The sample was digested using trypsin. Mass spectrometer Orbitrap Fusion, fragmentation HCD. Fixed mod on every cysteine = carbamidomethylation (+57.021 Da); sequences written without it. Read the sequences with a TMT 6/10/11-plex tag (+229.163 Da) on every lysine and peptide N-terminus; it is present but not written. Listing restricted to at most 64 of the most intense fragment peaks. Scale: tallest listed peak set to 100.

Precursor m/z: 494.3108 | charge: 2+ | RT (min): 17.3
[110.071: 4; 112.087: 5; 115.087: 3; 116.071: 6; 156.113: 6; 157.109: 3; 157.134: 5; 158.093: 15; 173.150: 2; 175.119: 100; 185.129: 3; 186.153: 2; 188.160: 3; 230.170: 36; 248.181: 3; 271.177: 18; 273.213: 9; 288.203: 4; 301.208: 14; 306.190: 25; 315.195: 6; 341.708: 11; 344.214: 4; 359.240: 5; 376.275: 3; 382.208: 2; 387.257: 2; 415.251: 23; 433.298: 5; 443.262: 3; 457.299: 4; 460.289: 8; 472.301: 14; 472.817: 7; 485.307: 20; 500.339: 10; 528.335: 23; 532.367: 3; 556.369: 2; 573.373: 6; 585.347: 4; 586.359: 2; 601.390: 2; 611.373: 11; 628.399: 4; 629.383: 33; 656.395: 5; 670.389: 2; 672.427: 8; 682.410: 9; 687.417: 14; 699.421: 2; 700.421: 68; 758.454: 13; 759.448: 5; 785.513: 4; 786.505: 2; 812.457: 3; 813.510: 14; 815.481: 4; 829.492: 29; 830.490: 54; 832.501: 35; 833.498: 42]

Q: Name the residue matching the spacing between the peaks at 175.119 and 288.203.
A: Gap 113.084: leucine or isoleucine (L/I), residue mass 113.084.

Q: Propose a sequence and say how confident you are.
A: ANITAIR
Confidence: highly likely, 95%

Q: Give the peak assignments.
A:
m/z 112.087: immonium R-NH3
m/z 157.109: y1-H2O
m/z 157.134: int. AI-CO
m/z 158.093: y1-NH3
m/z 175.119: y1
m/z 185.129: int. AI
m/z 230.170: whole tag
m/z 271.177: y2-NH3
m/z 273.213: a1
m/z 288.203: y2
m/z 301.208: b1
m/z 344.214: y6++
m/z 359.240: y3
m/z 387.257: a2
m/z 415.251: b2
m/z 443.262: y4-NH3
m/z 460.289: y4
m/z 485.307: prec-H2O++
m/z 500.339: a3
m/z 528.335: b3
m/z 573.373: y5
m/z 601.390: a4
m/z 611.373: b4-H2O
m/z 629.383: b4
m/z 670.389: y6-NH3
m/z 672.427: a5
m/z 682.410: b5-H2O
m/z 687.417: y6
m/z 700.421: b5
m/z 785.513: a6
m/z 813.510: b6

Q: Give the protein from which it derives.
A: T-complex protein 1 subunit gamma (CCT3, P49368), residues 307 to 313 (shared; other genes: 1).

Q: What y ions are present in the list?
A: y1, y2, y3, y4, y5 and y6.

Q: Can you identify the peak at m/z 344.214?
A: Assignment for m/z 344.214: y6++, i.e. the last 6 residues (NITAIR), charge 2+.

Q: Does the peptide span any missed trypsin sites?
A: Missed cleavages: none.